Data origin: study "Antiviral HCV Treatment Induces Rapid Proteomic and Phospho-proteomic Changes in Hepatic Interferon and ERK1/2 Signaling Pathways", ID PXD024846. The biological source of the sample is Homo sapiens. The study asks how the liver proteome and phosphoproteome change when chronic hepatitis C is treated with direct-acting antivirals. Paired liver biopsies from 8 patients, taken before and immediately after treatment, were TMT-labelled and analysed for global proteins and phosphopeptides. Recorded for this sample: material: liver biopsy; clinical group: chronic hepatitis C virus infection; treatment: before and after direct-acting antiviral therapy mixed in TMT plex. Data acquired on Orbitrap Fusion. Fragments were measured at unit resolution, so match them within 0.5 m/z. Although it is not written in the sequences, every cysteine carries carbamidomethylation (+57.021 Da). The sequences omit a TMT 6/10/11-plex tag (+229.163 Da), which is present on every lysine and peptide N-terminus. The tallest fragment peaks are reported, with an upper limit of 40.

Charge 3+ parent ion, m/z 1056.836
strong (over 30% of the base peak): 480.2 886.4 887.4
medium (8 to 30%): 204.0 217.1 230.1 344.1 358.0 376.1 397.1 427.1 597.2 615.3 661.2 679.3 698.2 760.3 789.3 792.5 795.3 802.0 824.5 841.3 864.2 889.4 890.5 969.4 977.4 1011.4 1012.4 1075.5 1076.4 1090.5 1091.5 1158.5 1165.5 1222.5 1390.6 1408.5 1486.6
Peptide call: no reliable match